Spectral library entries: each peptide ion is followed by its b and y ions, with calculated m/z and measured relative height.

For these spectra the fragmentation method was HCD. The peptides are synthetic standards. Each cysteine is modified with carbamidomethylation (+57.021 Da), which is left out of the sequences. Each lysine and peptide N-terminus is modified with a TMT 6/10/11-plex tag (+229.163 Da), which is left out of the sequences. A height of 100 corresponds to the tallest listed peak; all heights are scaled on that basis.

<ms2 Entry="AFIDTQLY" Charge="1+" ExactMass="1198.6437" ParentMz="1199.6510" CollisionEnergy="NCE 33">
<mzs>301.2073 448.2757 561.3598 676.3867 777.4344 905.4930 1018.5771</mzs>
<intensities>37 60 31 100 38 57 26</intensities>
<assignment>"b1" "b2" "b3" "b4" "b5" "b6" "b7"</assignment>
</ms2>

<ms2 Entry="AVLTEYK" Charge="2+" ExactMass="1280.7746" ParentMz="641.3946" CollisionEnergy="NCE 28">
<mzs>301.2073 376.2757 400.2757 513.3598 539.3391 614.4075 668.3817 743.4501 769.4293 882.5134 906.5134 981.5818</mzs>
<intensities>86 45 100 72 73 25 33 43 57 60 11 37</intensities>
<assignment>"b1" "y1" "b2" "b3" "y2" "b4" "y3" "b5" "y4" "y5" "b6" "y6"</assignment>
</ms2>

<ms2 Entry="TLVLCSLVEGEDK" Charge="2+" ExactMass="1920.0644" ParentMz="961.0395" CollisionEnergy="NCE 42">
<mzs>331.2179 376.2757 444.3019 491.3027 543.3704 620.3453 656.4544 677.3668 806.4093 816.4851 903.5171 905.4777 1016.6012 1018.5618 1105.5939 1115.6696 1244.7122 1265.6245 1378.7085</mzs>
<intensities>82 81 100 17 85 6 35 30 17 17 21 13 9 5 6 5 2 5 3</intensities>
<assignment>"b1" "y1" "b2" "y2" "b3" "y3" "b4" "y4" "y5" "b5" "b6" "y6" "b7" "y7" "y8" "b8" "b9" "y9" "y10"</assignment>
</ms2>

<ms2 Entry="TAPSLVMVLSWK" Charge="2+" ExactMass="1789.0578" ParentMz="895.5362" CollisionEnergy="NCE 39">
<mzs>331.2179 376.2757 402.2550 562.3550 586.3398 649.3871 699.4238 762.4711 798.4922 861.5396 929.5328 992.5800 1028.6012</mzs>
<intensities>68 100 72 31 13 54 29 44 32 18 30 25 18</intensities>
<assignment>"b1" "y1" "b2" "y2" "b4" "y3" "b5" "y4" "b6" "y5" "b7" "y6" "b8"</assignment>
</ms2>

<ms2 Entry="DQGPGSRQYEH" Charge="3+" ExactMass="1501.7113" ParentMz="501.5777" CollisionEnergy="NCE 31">
<mzs>156.0768 285.1194 345.1971 464.2459 473.2557 487.2279 528.2752 530.2772 579.7679 609.8069 674.3282 684.3514 876.3959</mzs>
<intensities>46 2 9 4 2 3 5 8 4 13 100 2 2</intensities>
<assignment>"y1" "y2" "b1" "b7(2+)" "b2" "y8(2+)" "b8(2+)" "b3" "y10(2+)" "b9(2+)" "b10(2+)" "b5" "y7"</assignment>
</ms2>

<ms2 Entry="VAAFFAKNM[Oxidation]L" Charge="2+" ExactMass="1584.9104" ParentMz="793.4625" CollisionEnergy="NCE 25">
<mzs>329.2386 393.1802 400.2757 471.3128 597.3760 618.3813 654.3975 727.9152 750.4381 765.4497 821.4752 836.4868 968.5436 1115.6121 1186.6492 1257.6863</mzs>
<intensities>100 10 49 46 50 43 36 62 21 61 29 16 26 26 26 52</intensities>
<assignment>"b1" "y3" "b2" "b3" "b7(2+)" "b4" "b8(2+)" "b9(2+)" "y4" "b5" "y5" "b6" "y6" "y7" "y8" "y9"</assignment>
</ms2>

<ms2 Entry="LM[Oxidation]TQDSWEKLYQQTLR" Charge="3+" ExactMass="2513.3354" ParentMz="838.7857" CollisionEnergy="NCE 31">
<mzs>175.1190 343.2543 639.8902 797.4210 808.4312 834.4229 840.9672 962.5099</mzs>
<intensities>29 14 14 29 14 43 100 14</intensities>
<assignment>"y1" "b1" "y8(2+)" "b9(2+)" "y6" "b5" "y11(2+)" "y13(2+)"</assignment>
</ms2>

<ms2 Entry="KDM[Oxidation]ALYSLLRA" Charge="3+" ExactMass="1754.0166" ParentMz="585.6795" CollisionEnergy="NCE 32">
<mzs>246.1561 294.2177 351.7312 359.2401 425.2489 460.7674 517.3094 559.3562 587.4281 598.8411 642.3571 698.8992 722.4196 755.4412 835.5036 906.5407 1053.5762</mzs>
<intensities>3 9 100 4 9 6 15 11 3 9 12 9 15 6 8 7 6</intensities>
<assignment>"y2" "b1(2+)" "b2(2+)" "y3" "b3(2+)" "b4(2+)" "b5(2+)" "y5" "b1" "b6(2+)" "b7(2+)" "b8(2+)" "y6" "b9(2+)" "y7" "y8" "y9"</assignment>
</ms2>

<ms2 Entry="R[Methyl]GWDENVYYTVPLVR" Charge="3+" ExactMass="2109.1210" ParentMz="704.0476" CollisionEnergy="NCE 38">
<mzs>175.1190 229.1579 242.6657 274.1874 379.7110 387.2714 444.2323 484.3242 501.2538 550.7880 583.3926 632.3196 684.4403 713.8513 758.4147 764.3751 847.5036 887.4573 1001.5002 1010.5670 1100.5686 1109.6354 1223.6783 1263.6320 1352.7208</mzs>
<intensities>27 3 5 4 75 3 25 56 100 48 16 29 53 9 13 4 58 7 31 46 12 5 4 6 5</intensities>
<assignment>"y1" "b2(2+)" "y4(2+)" "y2" "b4(2+)" "y3" "b5(2+)" "y4" "b6(2+)" "b7(2+)" "y5" "b8(2+)" "y6" "b9(2+)" "b4" "b10(2+)" "y7" "b5" "b6" "y8" "b7" "y9" "y10" "b8" "y11"</assignment>
</ms2>

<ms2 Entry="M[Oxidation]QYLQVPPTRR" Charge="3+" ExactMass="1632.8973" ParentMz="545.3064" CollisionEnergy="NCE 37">
<mzs>166.1137 175.1190 265.1639 313.6903 331.2201 363.2245 377.2056 427.2538 432.2677 483.7958 505.2642 529.3205 565.3275 626.3733 629.3568 668.3275 725.4417 730.4001 781.4116 853.5002 909.4702 1008.5386</mzs>
<intensities>1 55 9 100 4 9 5 3 2 3 25 31 4 99 9 34 10 6 31 5 30 5</intensities>
<assignment>"y2(2+)" "y1" "y4(2+)" "y5(2+)" "y2" "y6(2+)" "b1" "y7(2+)" "y3" "y8(2+)" "b2" "y4" "y9(2+)" "y5" "y10(2+)" "b3" "y6" "b10(2+)" "b4" "y7" "b5" "b6"</assignment>
</ms2>

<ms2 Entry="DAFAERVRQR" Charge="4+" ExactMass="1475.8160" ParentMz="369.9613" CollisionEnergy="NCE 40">
<mzs>175.1190 230.1430 238.8209 279.6772 281.8351 303.1775 305.5141 345.1971 354.5370 357.7277 378.2160 392.2225 416.2343 422.2490 457.7676 460.2454 531.3018 563.3027 566.8203 634.3398</mzs>
<intensities>30 1 4 5 1 9 2 100 5 2 12 6 60 1 6 1 4 12 4 3</intensities>
<assignment>"y1" "y3(2+)" "y5(3+)" "y4(2+)" "y6(3+)" "y2" "y7(3+)" "b1" "y8(3+)" "y5(2+)" "y9(3+)" "b8(3+)" "b2" "y6(2+)" "y7(2+)" "b6(2+)" "y8(2+)" "b3" "y9(2+)" "b4"</assignment>
</ms2>

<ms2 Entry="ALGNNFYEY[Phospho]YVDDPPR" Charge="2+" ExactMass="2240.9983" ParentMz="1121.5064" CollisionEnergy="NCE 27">
<mzs>175.1190 301.2073 369.2245 414.2914 471.3128 484.2514 585.3558 699.3987 846.4671 1009.5305 1138.5730 1381.6027 1643.7345 1758.7614 1873.7883</mzs>
<intensities>5 3 100 3 1 8 2 2 2 2 2 1 1 4 21</intensities>
<assignment>"y1" "b1" "y3" "b2" "b3" "y4" "b4" "b5" "b6" "b7" "b8" "b9" "b11" "b12" "b13"</assignment>
</ms2>

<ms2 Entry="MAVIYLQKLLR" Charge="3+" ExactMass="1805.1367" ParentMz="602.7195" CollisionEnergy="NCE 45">
<mzs>175.1190 288.2030 361.2107 401.2871 432.2478 531.3162 644.4003 703.4357 807.4636 886.6036 920.5477 999.6876 1048.6062 1162.7510 1275.8350 1374.9034</mzs>
<intensities>67 8 33 9 71 100 57 7 31 12 9 16 9 24 14 7</intensities>
<assignment>"y1" "y2" "b1" "y3" "b2" "b3" "b4" "b8(2+)" "b5" "y5" "b6" "y6" "b7" "y7" "y8" "y9"</assignment>
</ms2>